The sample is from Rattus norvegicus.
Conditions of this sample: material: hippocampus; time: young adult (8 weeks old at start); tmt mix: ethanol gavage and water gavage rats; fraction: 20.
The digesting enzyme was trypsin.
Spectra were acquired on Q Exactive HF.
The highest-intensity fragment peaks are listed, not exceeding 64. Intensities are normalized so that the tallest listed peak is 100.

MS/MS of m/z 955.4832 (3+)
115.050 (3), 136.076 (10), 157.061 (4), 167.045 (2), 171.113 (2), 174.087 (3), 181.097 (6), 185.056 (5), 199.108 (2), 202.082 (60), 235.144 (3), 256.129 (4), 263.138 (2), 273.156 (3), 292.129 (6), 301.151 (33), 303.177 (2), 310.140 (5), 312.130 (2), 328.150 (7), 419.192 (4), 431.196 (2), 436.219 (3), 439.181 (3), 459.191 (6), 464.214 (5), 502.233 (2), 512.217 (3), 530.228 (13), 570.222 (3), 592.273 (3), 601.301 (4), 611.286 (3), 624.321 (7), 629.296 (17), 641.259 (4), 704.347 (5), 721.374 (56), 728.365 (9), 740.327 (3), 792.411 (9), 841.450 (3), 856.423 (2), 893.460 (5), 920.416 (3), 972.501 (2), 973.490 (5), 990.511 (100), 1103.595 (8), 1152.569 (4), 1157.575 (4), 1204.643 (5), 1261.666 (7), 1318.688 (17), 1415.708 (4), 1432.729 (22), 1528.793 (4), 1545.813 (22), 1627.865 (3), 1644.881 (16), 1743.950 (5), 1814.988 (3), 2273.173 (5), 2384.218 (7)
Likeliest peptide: SNVYQPTEMAVVLNGGTIPTAPPSHAGR
Chance of being right: 99%
Other candidates: none close
PTMs: none
Theoretical neutral mass: 2863.4287 Da
Protein match: Gprc5b protein (Gprc5b, B2RZ13)
Protein positions: 416-443
Protein's organism: Rattus norvegicus
Observed mass: 2863.428 Da
Fragment assignments: 990.511 y10 | 202.082 b2 | 721.374 y7 | 301.151 b3 | 1545.813 y16 | 1432.729 prec++ | 1318.688 y14 | 629.296 internal PTEMAV | 1644.881 y17 | 530.228 internal PTEMA | 136.076 Imm-Y | 792.411 y8 | 1103.595 y11 | 624.321 y6 | 1261.666 y13 | 328.150 internal PTE | 2384.218 y24-NH3 | 292.129 internal YQ | 181.097 internal PT-H2O | 459.191 internal PTEM | 893.460 y9 | 973.490 y10-NH3 | 464.214 b4 | 2273.173 y23 | 704.347 y7-NH3 | 185.056 b2-NH3 | 1743.950 y18 | 1204.643 y12 | 310.140 internal PTE-H2O | 1528.793 y16-NH3 | 592.273 b5 | 273.156 a3 | 174.087 a2 | 1814.988 y19 | 235.144 internal VY-CO | 436.219 a4 | 1627.865 y17-NH3 | 115.050 internal GG | 199.108 internal PT | 263.138 internal VY | 431.196 internal EMAV | 972.501 y10-H2O | 303.177 y3 | 171.113 internal AV